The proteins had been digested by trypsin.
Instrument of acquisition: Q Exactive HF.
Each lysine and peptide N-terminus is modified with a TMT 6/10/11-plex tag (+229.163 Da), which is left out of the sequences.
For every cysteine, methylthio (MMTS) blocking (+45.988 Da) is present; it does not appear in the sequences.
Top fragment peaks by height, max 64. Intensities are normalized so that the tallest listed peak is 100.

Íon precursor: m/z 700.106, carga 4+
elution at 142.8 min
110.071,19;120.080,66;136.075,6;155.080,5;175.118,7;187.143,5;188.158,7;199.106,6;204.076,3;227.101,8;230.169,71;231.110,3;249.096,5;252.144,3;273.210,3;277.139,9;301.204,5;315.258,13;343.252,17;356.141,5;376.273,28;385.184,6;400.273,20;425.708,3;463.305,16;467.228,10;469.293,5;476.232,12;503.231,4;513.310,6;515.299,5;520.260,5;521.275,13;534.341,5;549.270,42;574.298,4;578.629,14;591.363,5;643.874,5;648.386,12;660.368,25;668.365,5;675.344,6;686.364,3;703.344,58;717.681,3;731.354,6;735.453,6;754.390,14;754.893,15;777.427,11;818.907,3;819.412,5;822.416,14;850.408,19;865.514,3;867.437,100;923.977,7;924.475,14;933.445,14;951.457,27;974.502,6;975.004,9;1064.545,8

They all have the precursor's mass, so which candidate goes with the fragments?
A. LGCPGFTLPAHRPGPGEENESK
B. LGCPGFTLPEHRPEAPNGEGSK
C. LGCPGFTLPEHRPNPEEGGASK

LGCPGFTLPEHRPNPEEGGASK, labeled C.

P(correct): 0.99
Peak labels:
  376.273 y1
  463.305 y2
  534.341 y3
  591.363 y4
  648.386 y5
  777.427 y6
  754.390 y12 2+
  818.907 y13 2+
  867.437 y14 2+
  578.629 y14 3+
  923.977 y15 2+
  974.502 y16 2+
  343.252 b1
  400.273 b2
  549.270 b3
  703.344 b5
  850.408 b6
  951.457 b7
  1064.545 b8
  933.445 b7-H2O
  315.258 a1
  521.275 a3
  675.344 a5
  822.416 a6
  155.080 internal-PG
  199.106 internal-PE-CO
  227.101 internal-PE
  356.141 internal-PEE
  520.260 internal-PEHR
  731.354 internal-PEHRPN
  110.071 imm. H
  120.080 imm. F
  230.169 intact tag
  754.893 y12 2+ M+1
  819.412 y13 2+ M+1
  924.475 y15 2+ M+1
  975.004 y16 2+ M+1